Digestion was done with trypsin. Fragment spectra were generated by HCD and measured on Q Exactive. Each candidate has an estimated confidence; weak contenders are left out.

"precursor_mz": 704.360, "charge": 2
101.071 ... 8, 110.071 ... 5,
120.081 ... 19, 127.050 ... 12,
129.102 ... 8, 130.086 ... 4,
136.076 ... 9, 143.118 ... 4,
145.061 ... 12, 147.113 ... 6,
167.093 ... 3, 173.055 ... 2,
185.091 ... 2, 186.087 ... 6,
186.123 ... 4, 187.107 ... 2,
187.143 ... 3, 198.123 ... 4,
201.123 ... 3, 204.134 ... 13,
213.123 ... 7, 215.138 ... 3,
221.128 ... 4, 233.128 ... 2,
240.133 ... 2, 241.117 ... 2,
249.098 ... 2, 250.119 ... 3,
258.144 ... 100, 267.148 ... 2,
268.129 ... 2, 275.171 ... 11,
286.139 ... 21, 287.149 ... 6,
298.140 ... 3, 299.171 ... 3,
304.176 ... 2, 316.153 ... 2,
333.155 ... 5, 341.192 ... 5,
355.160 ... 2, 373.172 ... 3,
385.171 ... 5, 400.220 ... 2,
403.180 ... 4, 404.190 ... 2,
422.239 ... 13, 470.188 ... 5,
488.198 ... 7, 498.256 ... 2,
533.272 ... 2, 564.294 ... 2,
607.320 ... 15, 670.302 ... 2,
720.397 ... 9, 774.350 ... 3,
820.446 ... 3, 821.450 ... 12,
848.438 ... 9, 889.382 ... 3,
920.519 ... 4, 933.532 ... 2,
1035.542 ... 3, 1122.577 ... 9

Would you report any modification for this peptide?
Yep: carbamidomethylation on the N-terminus.

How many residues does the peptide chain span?
It has 13 residues.

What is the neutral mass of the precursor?
Subtract 1.00728 from the m/z and multiply the result by 2: 1406.705 Da.

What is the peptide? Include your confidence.
[+57.0215]-DLSDVTLGQFAGK (85%); or another sequence or form (15%)

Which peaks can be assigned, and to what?
101.07 = immonium Q, 120.08 = immonium F, 129.10 = y1-H2O, 130.09 = y1-NH3, 145.06 = a1, 147.11 = y1, 173.06 = b1, 186.09 = internal GQ, 186.12 = y2-H2O, 187.11 = y2-NH3, 187.14 = internal TL-CO, 201.12 = internal LS, 204.13 = y2, 215.14 = internal TL, 258.14 = a2, 268.13 = b2-H2O, 275.17 = y3, 286.14 = b2, 299.17 = internal LGQ, 333.16 = internal GQF, 355.16 = b3-H2O, 373.17 = b3, 400.22 = internal TLGQ, 403.18 = internal SDVT, 404.19 = internal GQFA, 422.24 = y4, 470.19 = b4-H2O, 488.20 = b4, 533.27 = y5-NH3, 607.32 = y6, 670.30 = b6-H2O, 720.40 = y7, 821.45 = y8, 920.52 = y9, 1035.54 = y10, 1122.58 = y11

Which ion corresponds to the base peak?
At m/z 258.144: a2, corresponding to the first 2 residues (DL), charge 1+, minus CO.

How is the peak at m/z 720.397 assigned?
You are looking at y7 at m/z 720.397, which corresponds to the last 7 residues (LGQFAGK), charge 1+.

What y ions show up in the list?
y1, y2, y3, y4, y6, y7, y8, y9, y10 and y11.